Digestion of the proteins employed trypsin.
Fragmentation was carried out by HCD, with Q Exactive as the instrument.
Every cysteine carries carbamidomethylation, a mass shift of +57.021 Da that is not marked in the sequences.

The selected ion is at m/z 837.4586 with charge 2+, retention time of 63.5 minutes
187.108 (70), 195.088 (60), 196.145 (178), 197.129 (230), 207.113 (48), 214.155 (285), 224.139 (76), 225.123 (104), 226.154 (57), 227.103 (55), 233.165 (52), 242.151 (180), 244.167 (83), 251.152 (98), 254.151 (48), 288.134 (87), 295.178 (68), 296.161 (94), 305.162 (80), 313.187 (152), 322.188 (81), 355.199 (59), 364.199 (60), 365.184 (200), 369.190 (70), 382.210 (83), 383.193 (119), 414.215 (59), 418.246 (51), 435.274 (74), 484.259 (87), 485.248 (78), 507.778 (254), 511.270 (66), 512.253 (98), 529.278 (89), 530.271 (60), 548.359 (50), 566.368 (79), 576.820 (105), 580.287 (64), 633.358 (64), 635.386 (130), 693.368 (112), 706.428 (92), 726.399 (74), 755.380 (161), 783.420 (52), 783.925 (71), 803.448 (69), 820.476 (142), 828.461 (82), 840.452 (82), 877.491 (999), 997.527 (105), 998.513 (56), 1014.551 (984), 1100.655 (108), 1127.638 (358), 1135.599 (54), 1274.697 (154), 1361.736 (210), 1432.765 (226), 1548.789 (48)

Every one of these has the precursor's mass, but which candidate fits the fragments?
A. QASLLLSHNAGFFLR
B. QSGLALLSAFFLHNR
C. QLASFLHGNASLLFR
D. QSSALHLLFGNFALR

C. Totals of matched b and y ions: 2 for A, 1 for B, 15 for C and 1 for D.

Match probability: 0.99
Interpreted peaks: 322.188 (y2); 435.274 (y3); 548.359 (y4); 635.386 (y5); 706.428 (y6); 820.476 (y7); 877.491 (y8); 1014.551 (y9); 507.778 (y9^2); 1127.638 (y10); 1274.697 (y11); 1361.736 (y12); 1432.765 (y13); 242.151 (b2); 313.187 (b3); 305.162 (y2-NH3); 418.246 (y3-NH3); 803.448 (y7-NH3); 997.527 (y9-NH3); 224.139 (b2-H2O); 225.123 (b2-NH3); 295.178 (b3-H2O); 296.161 (b3-NH3); 382.210 (b4-H2O); 383.193 (b4-NH3); 529.278 (b5-H2O); 530.271 (b5-NH3); 511.270 (b10-H2O^2); 214.155 (a2); 828.461 (parent-H2O^2); 195.088 (internal HG); 251.152 (internal LH)